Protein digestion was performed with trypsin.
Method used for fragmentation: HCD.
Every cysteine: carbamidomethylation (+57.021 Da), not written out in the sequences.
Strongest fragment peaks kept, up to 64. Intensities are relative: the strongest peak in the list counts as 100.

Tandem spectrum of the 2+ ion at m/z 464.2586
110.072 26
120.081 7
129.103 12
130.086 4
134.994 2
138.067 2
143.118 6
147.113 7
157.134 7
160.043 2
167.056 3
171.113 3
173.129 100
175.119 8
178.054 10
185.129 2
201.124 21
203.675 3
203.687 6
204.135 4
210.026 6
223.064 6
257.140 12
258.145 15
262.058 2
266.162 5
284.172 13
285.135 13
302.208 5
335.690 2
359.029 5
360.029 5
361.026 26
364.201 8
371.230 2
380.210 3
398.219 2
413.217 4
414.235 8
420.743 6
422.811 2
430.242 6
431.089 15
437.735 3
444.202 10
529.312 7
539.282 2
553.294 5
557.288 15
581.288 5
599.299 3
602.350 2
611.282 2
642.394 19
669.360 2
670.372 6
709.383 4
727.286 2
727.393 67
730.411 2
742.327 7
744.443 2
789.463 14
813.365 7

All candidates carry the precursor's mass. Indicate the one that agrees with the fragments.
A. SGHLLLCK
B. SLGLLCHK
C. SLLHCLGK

Option B.

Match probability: 0.99
Ion assignments:
- y1, 147.113
- y2, 284.172
- y3, 444.202
- y4, 557.288
- y5, 670.372
- y5(2+), 335.690
- y6, 727.393
- y6(2+), 364.201
- y7(2+), 420.743
- b2, 201.124
- b3, 258.145
- b4, 371.230
- y1-H2O, 129.103
- y1-NH3, 130.086
- y2-H2O, 266.162
- a2, 173.129
- internal-LG-CO, 143.118
- internal-LG, 171.113
- immonium H, 110.072